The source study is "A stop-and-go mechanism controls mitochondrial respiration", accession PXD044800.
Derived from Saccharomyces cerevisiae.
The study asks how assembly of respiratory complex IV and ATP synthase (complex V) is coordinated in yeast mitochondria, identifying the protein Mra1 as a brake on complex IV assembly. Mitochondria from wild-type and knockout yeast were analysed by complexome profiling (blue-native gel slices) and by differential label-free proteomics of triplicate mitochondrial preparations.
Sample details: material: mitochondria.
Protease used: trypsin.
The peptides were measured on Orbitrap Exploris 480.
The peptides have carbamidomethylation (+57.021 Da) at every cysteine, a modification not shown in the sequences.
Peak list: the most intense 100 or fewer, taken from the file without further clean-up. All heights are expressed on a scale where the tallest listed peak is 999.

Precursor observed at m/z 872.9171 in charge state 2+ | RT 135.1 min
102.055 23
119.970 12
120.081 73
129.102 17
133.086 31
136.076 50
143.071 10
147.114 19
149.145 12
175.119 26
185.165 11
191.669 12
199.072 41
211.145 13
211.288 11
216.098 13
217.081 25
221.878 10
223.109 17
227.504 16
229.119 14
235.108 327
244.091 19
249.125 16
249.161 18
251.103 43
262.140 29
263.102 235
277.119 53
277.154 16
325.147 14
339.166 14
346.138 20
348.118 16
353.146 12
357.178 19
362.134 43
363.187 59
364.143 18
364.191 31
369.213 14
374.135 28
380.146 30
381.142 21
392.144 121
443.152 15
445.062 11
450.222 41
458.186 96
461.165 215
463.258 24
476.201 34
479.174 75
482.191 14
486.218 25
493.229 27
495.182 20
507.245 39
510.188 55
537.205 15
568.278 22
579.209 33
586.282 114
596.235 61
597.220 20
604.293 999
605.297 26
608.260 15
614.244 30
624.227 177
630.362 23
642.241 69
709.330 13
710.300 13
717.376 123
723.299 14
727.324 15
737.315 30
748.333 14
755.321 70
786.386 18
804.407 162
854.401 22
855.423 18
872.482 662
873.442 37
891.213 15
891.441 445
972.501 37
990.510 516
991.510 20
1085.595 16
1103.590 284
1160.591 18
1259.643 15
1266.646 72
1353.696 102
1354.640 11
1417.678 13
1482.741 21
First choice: DFQ[+0.9840]SYIVSSLPGSTDK (confidence 99%)
Theoretical neutral mass: 1743.8203 Da
Precursor mass error: -0.4 ppm
Explained intensity: 77%
Cleavages seen: 14 of 15
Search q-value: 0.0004
From protein: Cytochrome b-c1 complex subunit 1, mitochondrial (COR1, P07256)
Residues: 100-115
Fragment annotation:
- 147.11: y1 +K
- 262.14: y2 +D
- 363.19: y3 +T
- 450.22: y4 +S
- 507.25: y5 +G
- 604.29: y6 +P
- 717.38: y7 +L
- 804.41: y8 +S
- 891.44: y9 +S
- 990.51: y10 +V
- 1103.59: y11 +I
- 1266.65: y12 +Y
- 1353.70: y13 +S
- 1482.74: y14 +Q[+0.9840]
- 263.10: b2 +DF
- 392.14: b3 +Q[+0.9840]
- 479.17: b4 +S
- 642.24: b5 +Y
- 755.32: b6 +I
- 854.40: b7 +V
- 129.10: y1-H2O
- 586.28: y6-H2O
- 786.39: y8-H2O
- 972.50: y10-H2O
- 1085.60: y11-H2O
- 374.14: b3-H2O
- 461.17: b4-H2O
- 624.23: b5-H2O
- 737.32: b6-H2O
- 235.11: a2
- 364.14: a3
- 614.24: a5
- 727.32: a6
- 199.07: internal-Q[+0.9840]S-H2O
- 211.15: internal-LP
- 217.08: internal-Q[+0.9840]S
- 223.11: internal-SY-CO
- 249.13: internal-FQ[+0.9840]-CO
- 249.16: internal-YI-CO
- 251.10: internal-SY
- 277.12: internal-FQ[+0.9840]
- 277.15: internal-YI
- 362.13: internal-Q[+0.9840]SY-H2O
- 380.15: internal-Q[+0.9840]SY
- 458.19: internal-PGSTD
- 463.26: internal-SYIV
- 493.23: internal-Q[+0.9840]SYI
- 120.08: immonium F
- 136.08: immonium Y
- 364.19: y3 M+1
- 605.30: y6 M+1
- 991.51: y10 M+1